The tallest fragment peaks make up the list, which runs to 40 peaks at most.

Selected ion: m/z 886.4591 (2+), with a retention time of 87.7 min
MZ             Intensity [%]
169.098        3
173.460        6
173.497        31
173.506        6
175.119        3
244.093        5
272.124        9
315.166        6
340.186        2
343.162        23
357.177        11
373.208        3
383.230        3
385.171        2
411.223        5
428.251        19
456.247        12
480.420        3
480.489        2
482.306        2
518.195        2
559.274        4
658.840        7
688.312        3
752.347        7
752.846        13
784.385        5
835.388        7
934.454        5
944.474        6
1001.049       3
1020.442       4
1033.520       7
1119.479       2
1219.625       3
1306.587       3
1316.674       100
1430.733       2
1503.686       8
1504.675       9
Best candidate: VGDAIPSVVVFEGEPEK
Estimated confidence: 99%
Matched intensity: 63%
Neutral mass: 1770.904 Da
Stretches of unproven order: V1-D3, S7-V8, G13-E14, P15-K17
Ions assigned: int(GDA) at 244.093 | b3 at 272.124 | a4 at 315.166 | b4 at 343.162 | int(GDAI) at 357.177 | y3 at 373.208 | int(PSVV) at 383.230 | a5 at 428.251 | b5 at 456.247 | y5 at 559.274 | y12^2 at 658.840 | y6 at 688.312 | y7 at 835.388 | y8 at 934.454 | y9 at 1033.520 | y11 at 1219.625 | y12 at 1316.674

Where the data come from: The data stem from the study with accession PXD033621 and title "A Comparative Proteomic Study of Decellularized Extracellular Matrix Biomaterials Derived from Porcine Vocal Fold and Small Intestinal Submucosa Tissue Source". Sampled organism(s): Sus scrofa. Experimental condition: material: vocal fold; treatment: native (not decellularized). Protein cleavage by trypsin. MS instrument: Orbitrap Fusion.